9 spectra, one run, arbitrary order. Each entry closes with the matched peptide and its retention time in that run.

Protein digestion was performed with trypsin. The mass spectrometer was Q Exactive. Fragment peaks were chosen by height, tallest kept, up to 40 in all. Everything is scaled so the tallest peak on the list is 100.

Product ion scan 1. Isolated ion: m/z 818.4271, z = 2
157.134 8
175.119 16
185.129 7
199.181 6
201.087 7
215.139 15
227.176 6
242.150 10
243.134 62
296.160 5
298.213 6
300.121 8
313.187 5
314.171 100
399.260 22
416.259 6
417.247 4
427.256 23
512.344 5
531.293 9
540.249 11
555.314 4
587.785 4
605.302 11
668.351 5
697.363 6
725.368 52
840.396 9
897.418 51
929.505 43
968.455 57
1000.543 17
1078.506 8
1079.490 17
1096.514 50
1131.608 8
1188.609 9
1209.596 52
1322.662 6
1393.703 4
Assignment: LEAILQAGDGHNLER (almost certain, 99%)
Ion assignments:
157.134 8 int AI-CO
175.119 16 y1
185.129 7 int AI
199.181 6 int IL-CO
201.087 7 int EA
215.139 15 a2
227.176 6 int IL
242.150 10 int LQ
243.134 62 b2
296.160 5 b3-H2O
298.213 6 int AIL
300.121 8 ?
313.187 5 int LQA
314.171 100 b3
399.260 22 a4
416.259 6 ?
417.247 4 y3
427.256 23 b4
512.344 5 ?
531.293 9 y4
540.249 11 y10-NH3^2+
555.314 4 ?
587.785 4 ?
605.302 11 y11^2+
668.351 5 y5
697.363 6 y13^2+
725.368 52 y6
840.396 9 y7
897.418 51 y8
929.505 43 ?
968.455 57 y9
1000.543 17 ?
1078.506 8 y10-H2O
1079.490 17 y10-NH3
1096.514 50 y10
1131.608 8 ?
1188.609 9 ?
1209.596 52 y11
1322.662 6 ?
1393.703 4 ?
Eluted at 25.1 min

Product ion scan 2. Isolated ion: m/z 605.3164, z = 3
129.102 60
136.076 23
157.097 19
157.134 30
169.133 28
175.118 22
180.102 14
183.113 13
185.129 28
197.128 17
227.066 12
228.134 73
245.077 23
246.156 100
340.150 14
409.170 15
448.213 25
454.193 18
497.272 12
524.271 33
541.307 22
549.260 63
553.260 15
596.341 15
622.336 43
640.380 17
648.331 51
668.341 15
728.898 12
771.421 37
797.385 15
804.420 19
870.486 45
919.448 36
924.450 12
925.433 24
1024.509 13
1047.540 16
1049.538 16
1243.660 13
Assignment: EDLNVPVKDGVVTSDAR (almost certain, 99%)
Ion assignments:
129.102 60 int GV-CO
136.076 23 ?
157.097 19 int GV
157.134 30 ?
169.133 28 int VP-CO
175.118 22 y1
180.102 14 ?
183.113 13 ?
185.129 28 ?
197.128 17 int VP
227.066 12 b2-H2O
228.134 73 int LN
245.077 23 b2
246.156 100 y2
340.150 14 b3-H2O
409.170 15 ?
448.213 25 y4
454.193 18 b4-H2O
497.272 12 int PVKDG
524.271 33 y10^2+
541.307 22 ?
549.260 63 y5
553.260 15 b5-H2O
596.341 15 int PVKDGV
622.336 43 y12^2+
640.380 17 ?
648.331 51 y6
668.341 15 ?
728.898 12 y14^2+
771.421 37 ?
797.385 15 ?
804.420 19 y8
870.486 45 ?
919.448 36 y9
924.450 12 ?
925.433 24 ?
1024.509 13 ?
1047.540 16 y10
1049.538 16 b10-H2O
1243.660 13 y12
Eluted at 24.3 min

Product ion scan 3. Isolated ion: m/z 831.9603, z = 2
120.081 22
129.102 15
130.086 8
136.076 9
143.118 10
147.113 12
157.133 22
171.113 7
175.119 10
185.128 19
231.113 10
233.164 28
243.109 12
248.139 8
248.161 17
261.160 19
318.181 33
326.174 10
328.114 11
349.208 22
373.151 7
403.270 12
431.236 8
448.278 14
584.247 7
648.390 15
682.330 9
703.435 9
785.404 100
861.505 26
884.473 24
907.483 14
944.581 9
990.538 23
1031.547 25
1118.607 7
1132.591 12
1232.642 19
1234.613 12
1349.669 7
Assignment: FLGINQEGGVSIVTTK (almost certain, 99%)
Ion assignments:
120.081 22 Imm-F
129.102 15 y1-H2O
130.086 8 y1-NH3
136.076 9 ?
143.118 10 int LG-CO
147.113 12 y1
157.133 22 ?
171.113 7 int LG
175.119 10 ?
185.128 19 ?
231.113 10 ?
233.164 28 a2
243.109 12 int NQ
248.139 8 ?
248.161 17 y2
261.160 19 b2
318.181 33 b3
326.174 10 ?
328.114 11 ?
349.208 22 y3
373.151 7 ?
403.270 12 ?
431.236 8 ?
448.278 14 y4
584.247 7 ?
648.390 15 y6
682.330 9 ?
703.435 9 ?
785.404 100 ?
861.505 26 y9
884.473 24 ?
907.483 14 ?
944.581 9 ?
990.538 23 y10
1031.547 25 ?
1118.607 7 y11
1132.591 12 ?
1232.642 19 y12
1234.613 12 ?
1349.669 7 ?
Eluted at 39.7 min

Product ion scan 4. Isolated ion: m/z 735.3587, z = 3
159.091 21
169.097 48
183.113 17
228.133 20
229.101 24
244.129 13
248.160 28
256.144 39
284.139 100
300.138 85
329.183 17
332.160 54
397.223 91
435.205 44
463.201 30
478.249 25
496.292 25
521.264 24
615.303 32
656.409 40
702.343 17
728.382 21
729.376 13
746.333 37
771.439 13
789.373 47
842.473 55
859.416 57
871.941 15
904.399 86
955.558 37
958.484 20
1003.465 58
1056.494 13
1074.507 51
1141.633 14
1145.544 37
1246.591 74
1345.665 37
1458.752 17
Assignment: MPAYPWLVTAAVDSSHTETK (almost certain, 99%)
Ion assignments:
159.091 21 Imm-W
169.097 48 int PA
183.113 17 ?
228.133 20 ?
229.101 24 b2
244.129 13 int TAA
248.160 28 y2
256.144 39 int PW-CO
284.139 100 int PW
300.138 85 b3
329.183 17 ?
332.160 54 int PAY
397.223 91 int PWL
435.205 44 a4
463.201 30 b4
478.249 25 y4
496.292 25 int PWLV
521.264 24 ?
615.303 32 y5
656.409 40 ?
702.343 17 y6
728.382 21 ?
729.376 13 ?
746.333 37 b6
771.439 13 ?
789.373 47 y7
842.473 55 ?
859.416 57 b7
871.941 15 ?
904.399 86 y8
955.558 37 ?
958.484 20 b8
1003.465 58 y9
1056.494 13 y10-H2O
1074.507 51 y10
1141.633 14 ?
1145.544 37 y11
1246.591 74 y12
1345.665 37 y13
1458.752 17 y14
Eluted at 45.0 min

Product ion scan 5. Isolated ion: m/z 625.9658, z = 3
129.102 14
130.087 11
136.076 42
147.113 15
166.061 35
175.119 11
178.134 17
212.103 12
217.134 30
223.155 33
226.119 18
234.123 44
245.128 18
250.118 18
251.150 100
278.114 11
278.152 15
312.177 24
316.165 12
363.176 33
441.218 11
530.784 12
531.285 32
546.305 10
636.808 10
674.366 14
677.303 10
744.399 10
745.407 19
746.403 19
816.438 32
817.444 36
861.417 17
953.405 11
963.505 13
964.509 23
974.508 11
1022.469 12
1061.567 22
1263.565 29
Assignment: LHPQHPNVDYAYYMK (almost certain, 99%)
Ion assignments:
129.102 14 y1-H2O
130.087 11 y1-NH3
136.076 42 Imm-Y
147.113 15 y1
166.061 35 ?
175.119 11 ?
178.134 17 ?
212.103 12 ?
217.134 30 ?
223.155 33 a2
226.119 18 ?
234.123 44 ?
245.128 18 ?
250.118 18 ?
251.150 100 b2
278.114 11 ?
278.152 15 y2
312.177 24 ?
316.165 12 ?
363.176 33 int HPQ
441.218 11 y3
530.784 12 ?
531.285 32 ?
546.305 10 ?
636.808 10 b11^2+
674.366 14 ?
677.303 10 ?
744.399 10 ?
745.407 19 ?
746.403 19 ?
816.438 32 ?
817.444 36 ?
861.417 17 ?
953.405 11 y7
963.505 13 ?
964.509 23 ?
974.508 11 ?
1022.469 12 ?
1061.567 22 ?
1263.565 29 y10
Eluted at 23.9 min

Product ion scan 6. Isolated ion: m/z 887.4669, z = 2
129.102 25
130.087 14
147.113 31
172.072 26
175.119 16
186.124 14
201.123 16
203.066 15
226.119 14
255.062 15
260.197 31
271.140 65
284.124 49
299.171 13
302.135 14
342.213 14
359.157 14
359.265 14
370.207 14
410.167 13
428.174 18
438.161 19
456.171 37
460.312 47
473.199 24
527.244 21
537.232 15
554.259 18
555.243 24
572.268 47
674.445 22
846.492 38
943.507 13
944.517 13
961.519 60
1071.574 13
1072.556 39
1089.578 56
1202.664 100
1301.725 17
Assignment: DSVGNVLQDGDTITVIK (almost certain, 99%)
Ion assignments:
129.102 25 y1-H2O
130.087 14 y1-NH3
147.113 31 y1
172.072 26 int GN
175.119 16 ?
186.124 14 ?
201.123 16 int TV
203.066 15 b2
226.119 14 ?
255.062 15 ?
260.197 31 y2
271.140 65 int VGN
284.124 49 b3-H2O
299.171 13 ?
302.135 14 b3
342.213 14 ?
359.157 14 b4
359.265 14 y3
370.207 14 int VGNV
410.167 13 ?
428.174 18 ?
438.161 19 ?
456.171 37 b5-NH3
460.312 47 y4
473.199 24 b5
527.244 21 ?
537.232 15 ?
554.259 18 b6-H2O
555.243 24 b6-NH3
572.268 47 b6
674.445 22 y6
846.492 38 y8
943.507 13 y9-H2O
944.517 13 y9-H2O M+1
961.519 60 y9
1071.574 13 y10-H2O
1072.556 39 y10-NH3
1089.578 56 y10
1202.664 100 y11
1301.725 17 y12
Eluted at 40.0 min

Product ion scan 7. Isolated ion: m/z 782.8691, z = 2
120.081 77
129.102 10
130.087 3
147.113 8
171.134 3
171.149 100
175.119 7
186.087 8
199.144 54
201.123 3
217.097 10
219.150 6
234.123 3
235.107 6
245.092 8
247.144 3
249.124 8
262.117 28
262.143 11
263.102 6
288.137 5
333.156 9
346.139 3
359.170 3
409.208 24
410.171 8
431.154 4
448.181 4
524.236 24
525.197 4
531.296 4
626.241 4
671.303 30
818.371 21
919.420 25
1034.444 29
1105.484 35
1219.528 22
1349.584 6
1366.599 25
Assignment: VVFNADTFFDFDK (almost certain, 99%)
Ion assignments:
120.081 77 Imm-F
129.102 10 y1-H2O
130.087 3 y1-NH3
147.113 8 y1
171.134 3 ?
171.149 100 a2
175.119 7 ?
186.087 8 int NA
199.144 54 b2
201.123 3 ?
217.097 10 ?
219.150 6 int VF-CO
234.123 3 int FN-CO
235.107 6 int FD-CO
245.092 8 ?
247.144 3 int VF
249.124 8 int TF
262.117 28 int FN
262.143 11 y2
263.102 6 int FD
288.137 5 ?
333.156 9 int FNA
346.139 3 ?
359.170 3 ?
409.208 24 y3
410.171 8 int FFD
431.154 4 ?
448.181 4 int FNAD
524.236 24 y4
525.197 4 int FDFD
531.296 4 b5
626.241 4 ?
671.303 30 y5
818.371 21 y6
919.420 25 y7
1034.444 29 y8
1105.484 35 y9
1219.528 22 y10
1349.584 6 ?
1366.599 25 y11
Eluted at 54.6 min

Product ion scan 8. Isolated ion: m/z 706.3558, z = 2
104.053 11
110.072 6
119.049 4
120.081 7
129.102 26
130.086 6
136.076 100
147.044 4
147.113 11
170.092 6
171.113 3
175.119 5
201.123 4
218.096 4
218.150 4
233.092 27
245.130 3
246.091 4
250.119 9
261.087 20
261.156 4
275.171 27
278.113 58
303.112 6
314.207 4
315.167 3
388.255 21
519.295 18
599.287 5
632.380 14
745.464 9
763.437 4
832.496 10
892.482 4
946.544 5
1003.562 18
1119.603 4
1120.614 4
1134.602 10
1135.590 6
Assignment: YNMGNSLLMIGAK (almost certain, 99%)
Ion assignments:
104.053 11 Imm-M
110.072 6 ?
119.049 4 ?
120.081 7 ?
129.102 26 y1-H2O
130.086 6 y1-NH3
136.076 100 Imm-Y
147.044 4 ?
147.113 11 y1
170.092 6 ?
171.113 3 int IG
175.119 5 ?
201.123 4 y2-NH3
218.096 4 int NM-CO
218.150 4 y2
233.092 27 ?
245.130 3 int LM
246.091 4 int NM
250.119 9 a2
261.087 20 b2-NH3
261.156 4 ?
275.171 27 y3
278.113 58 b2
303.112 6 int NMG
314.207 4 int SLL
315.167 3 int NSL
388.255 21 y4
519.295 18 y5
599.287 5 ?
632.380 14 y6
745.464 9 y7
763.437 4 ?
832.496 10 y8
892.482 4 ?
946.544 5 y9
1003.562 18 y10
1119.603 4 ?
1120.614 4 ?
1134.602 10 y11
1135.590 6 ?
Eluted at 40.6 min

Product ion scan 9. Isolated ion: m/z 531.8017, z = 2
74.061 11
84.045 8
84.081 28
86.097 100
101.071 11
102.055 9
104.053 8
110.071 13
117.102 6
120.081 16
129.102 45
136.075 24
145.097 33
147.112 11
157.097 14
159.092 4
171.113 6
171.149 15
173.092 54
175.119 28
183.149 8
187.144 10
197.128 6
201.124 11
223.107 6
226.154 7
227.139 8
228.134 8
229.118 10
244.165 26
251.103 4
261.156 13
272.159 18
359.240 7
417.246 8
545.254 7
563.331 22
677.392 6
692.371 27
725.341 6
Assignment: TAVVEGFALR (almost certain, 99%)
Ion assignments:
74.061 11 a1
84.045 8 Imm-E-H2O
84.081 28 ?
86.097 100 Imm-L/I
101.071 11 ?
102.055 9 Imm-E
104.053 8 ?
110.071 13 ?
117.102 6 ?
120.081 16 Imm-F
129.102 45 ?
136.075 24 ?
145.097 33 a2
147.112 11 ?
157.097 14 ?
159.092 4 ?
171.113 6 int AV
171.149 15 ?
173.092 54 b2
175.119 28 y1
183.149 8 ?
187.144 10 ?
197.128 6 ?
201.124 11 int VE-CO
223.107 6 ?
226.154 7 ?
227.139 8 ?
228.134 8 ?
229.118 10 int VE
244.165 26 a3
251.103 4 ?
261.156 13 ?
272.159 18 b3
359.240 7 y3
417.246 8 ?
545.254 7 ?
563.331 22 y5
677.392 6 ?
692.371 27 y6
725.341 6 ?
Eluted at 31.6 min